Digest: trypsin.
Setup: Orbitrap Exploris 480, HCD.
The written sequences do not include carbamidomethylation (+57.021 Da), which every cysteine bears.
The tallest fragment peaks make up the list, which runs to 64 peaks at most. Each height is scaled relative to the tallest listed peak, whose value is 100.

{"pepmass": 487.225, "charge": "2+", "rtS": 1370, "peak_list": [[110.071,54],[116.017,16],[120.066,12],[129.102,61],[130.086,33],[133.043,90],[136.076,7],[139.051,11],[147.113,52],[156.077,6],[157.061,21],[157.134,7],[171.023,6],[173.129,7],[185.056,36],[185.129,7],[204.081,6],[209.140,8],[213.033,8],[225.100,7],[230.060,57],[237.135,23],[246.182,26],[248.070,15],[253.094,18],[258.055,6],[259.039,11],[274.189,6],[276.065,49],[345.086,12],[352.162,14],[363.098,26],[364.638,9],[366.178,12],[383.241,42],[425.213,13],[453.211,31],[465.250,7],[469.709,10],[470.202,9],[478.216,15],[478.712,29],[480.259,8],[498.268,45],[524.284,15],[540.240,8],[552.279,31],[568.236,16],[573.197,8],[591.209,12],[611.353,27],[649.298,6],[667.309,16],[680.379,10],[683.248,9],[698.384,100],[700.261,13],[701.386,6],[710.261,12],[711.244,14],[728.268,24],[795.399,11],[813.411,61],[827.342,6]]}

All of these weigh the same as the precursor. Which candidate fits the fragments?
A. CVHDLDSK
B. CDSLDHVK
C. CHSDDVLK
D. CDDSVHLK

B
Matched fragment ions of the b and y series: 3 for A, 13 for B, 3 for C and 5 for D.

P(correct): 0.99
What each peak is:
- y1, 147.113
- y2, 246.182
- y3, 383.241
- y4, 498.268
- y5, 611.353
- y6, 698.384
- y7, 813.411
- b2, 276.065
- b3, 363.098
- b5, 591.209
- b6, 728.268
- b6^2+, 364.638
- b7, 827.342
- y1-H2O, 129.102
- y1-NH3, 130.086
- y4-H2O, 480.259
- y6-H2O, 680.379
- y7-H2O, 795.399
- b2-H2O, 258.055
- b3-H2O, 345.086
- b5-H2O, 573.197
- b6-H2O, 710.261
- a1, 133.043
- a2, 248.070
- p-H2O^2+, 478.216
- p-NH3^2+, 478.712
- int(HV-CO), 209.140
- int(DH-CO), 225.100
- int(HV), 237.135
- int(DH), 253.094
- int(DHV), 352.162
- int(LDH), 366.178
- int(SLDH), 453.211
- immonium H, 110.071